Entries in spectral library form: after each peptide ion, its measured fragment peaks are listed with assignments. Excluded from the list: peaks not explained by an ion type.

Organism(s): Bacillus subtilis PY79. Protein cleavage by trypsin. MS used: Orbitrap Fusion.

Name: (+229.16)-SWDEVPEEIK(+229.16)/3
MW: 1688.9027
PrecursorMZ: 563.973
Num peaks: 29
102.055 5 E immonium
169.134 1 internal VP-CO
197.129 3 internal VP
199.108 18 internal PE-CO
227.103 17 internal PE
230.171 20 whole tag
241.083 1 internal EE-H2O
245.183 1 y2++
259.093 2 internal EE
317.203 7 b1
356.146 13 internal PEE
376.277 50 y1
475.289 2 a2
489.361 28 y2
503.283 5 b2
600.295 1 b3-H2O
600.393 6 y3-H2O
618.310 75 b3
618.404 37 y3
719.358 30 a4
729.348 1 b4-H2O
729.437 8 y4-H2O
747.353 100 b4
747.446 32 y4
818.427 15 a5
826.491 4 y5-H2O
844.500 41 y5
846.421 20 b5
1072.517 1 b7
Estimated confidence: confident